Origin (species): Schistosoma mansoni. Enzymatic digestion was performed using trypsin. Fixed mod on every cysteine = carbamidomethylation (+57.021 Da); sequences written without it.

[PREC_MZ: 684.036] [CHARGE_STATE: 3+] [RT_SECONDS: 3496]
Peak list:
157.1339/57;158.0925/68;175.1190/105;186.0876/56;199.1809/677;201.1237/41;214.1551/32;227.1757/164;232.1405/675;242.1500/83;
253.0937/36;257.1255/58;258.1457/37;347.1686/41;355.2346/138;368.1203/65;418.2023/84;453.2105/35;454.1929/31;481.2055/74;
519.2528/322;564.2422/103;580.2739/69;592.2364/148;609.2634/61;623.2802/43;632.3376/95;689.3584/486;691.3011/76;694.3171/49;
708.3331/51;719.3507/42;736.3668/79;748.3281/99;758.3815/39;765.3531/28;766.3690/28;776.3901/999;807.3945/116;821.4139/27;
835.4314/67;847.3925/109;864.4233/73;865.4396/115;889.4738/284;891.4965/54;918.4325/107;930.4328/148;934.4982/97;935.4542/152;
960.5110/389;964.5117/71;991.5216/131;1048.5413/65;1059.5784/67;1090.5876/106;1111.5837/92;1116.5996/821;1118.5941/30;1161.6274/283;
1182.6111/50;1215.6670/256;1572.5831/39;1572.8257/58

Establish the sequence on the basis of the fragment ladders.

The precursor at m/z 684.036, charge 3+, has a neutral mass of 2049.086 Da.

The y series goes from the C-terminus, and its starting value is water plus a proton (19.018):
y1 175.1190: +156.1012 = R
y2 232.1405: +57.0215 = G
y3 347.1686: +115.0281 = D
y4 418.2023: +71.0337 = A
y5 519.2528: +101.0505 = T
y6 632.3376: +113.0848 = L/I
y7 689.3584: +57.0208 = G
y8 776.3901: +87.0317 = S
y9 889.4738: +113.0837 = L/I
y10 960.5110: +71.0372 = A
y11 1059.5784: +99.0674 = V
y12 1116.5996: +57.0212 = G
y13 1215.6670: +99.0674 = V
The whole peptide (MH+) lies 834.43 above the last y ion, matching an unread stretch

The b-ion series, read from the N-terminus, with a start of 1.007 (one proton):
b2 227.1757: +226.1684 = a mass that would fit L/I + L/I
b3 355.2346: +128.0589 = Q
b 835.4314: +480.1968 = an unread stretch
b 934.4982: +99.0668 = V
b 991.5216: +57.0234 = G
b 1090.5876: +99.0660 = V
b 1161.6274: +71.0398 = A

That gives {226.1684}Q{480.1968}VGVALSGLTADGR; these steps do not settle the rest. L is written for L/I.

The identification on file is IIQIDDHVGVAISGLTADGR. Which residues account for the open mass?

- II: calculated 226.168, observed 226.1684
- IDDH: calculated 480.197, observed 480.1968
Its calculated mass is 2049.085 Da, and the precursor gives 2049.086.

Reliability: 99%
Fragment assignments:
- y1-NH3, 158.0925
- y1, 175.1190
- a2, 199.1809
- int. IS, 201.1237
- int. IQ-CO, 214.1551
- b2, 227.1757
- y2, 232.1405
- int. IQ, 242.1500
- int. DH, 253.0937
- int. ISG, 258.1457
- y3, 347.1686
- b3, 355.2346
- int. DDH, 368.1203
- y4, 418.2023
- int. IDDH, 481.2055
- y5, 519.2528
- y6, 632.3376
- y7, 689.3584
- y8-H2O, 758.3815
- y8, 776.3901
- b7, 835.4314
- y9, 889.4738
- b8, 934.4982
- y10, 960.5110
- b9, 991.5216
- y11, 1059.5784
- b10, 1090.5876
- y12, 1116.5996
- b11, 1161.6274
- y13, 1215.6670
Likely co-fragmented peptide: NAAFVVEFESVR (2+), giving b2 186.0876, b3 257.1255, y6 766.3690, y7 865.4396, y8 964.5117, y9 1111.5837, y10 1182.6111